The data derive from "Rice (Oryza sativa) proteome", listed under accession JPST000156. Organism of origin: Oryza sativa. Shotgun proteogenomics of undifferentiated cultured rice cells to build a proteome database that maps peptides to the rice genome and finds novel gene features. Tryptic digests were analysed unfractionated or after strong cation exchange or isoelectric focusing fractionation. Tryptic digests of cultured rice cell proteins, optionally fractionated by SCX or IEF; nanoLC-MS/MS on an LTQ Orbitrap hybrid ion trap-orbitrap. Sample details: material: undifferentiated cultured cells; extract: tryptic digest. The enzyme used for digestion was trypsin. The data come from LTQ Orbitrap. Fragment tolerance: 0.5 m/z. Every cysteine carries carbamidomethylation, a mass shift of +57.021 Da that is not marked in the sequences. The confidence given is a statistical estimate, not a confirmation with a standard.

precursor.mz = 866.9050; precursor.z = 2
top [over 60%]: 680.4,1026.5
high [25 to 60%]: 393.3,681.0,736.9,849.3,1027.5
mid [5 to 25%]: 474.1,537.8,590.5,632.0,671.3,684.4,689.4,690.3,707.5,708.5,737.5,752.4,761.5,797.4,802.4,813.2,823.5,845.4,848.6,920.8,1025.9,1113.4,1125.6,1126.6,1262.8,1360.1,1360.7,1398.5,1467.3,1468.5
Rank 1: EMLPHVGVGEFCETK (99%)
Modifications: only the fixed ones
Molecular formula: C75H117N19O24S2
Error: -0.3 ppm
Explained intensity: 64%
Bonds covered: 8 of 14
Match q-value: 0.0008
Precursor neutral mass: 1731.795 Da
Stretches of unproven order: G7-G9, F11-K15
Ions assigned: {"b5-H2O": 590.5, "y11++": 632.0, "y12++": 680.4, "y5": 684.4, "b6-H2O": 689.4, "b6-H2O iso1": 690.3, "b6": 707.5, "b6 iso1": 708.5, "y13++": 736.9, "y14++": 802.4, "y6": 813.2, "b8-H2O": 845.4, "b9": 920.8, "y9": 1026.5, "y9 iso1": 1027.5, "y10": 1125.6, "y10 iso1": 1126.6, "y11": 1262.8}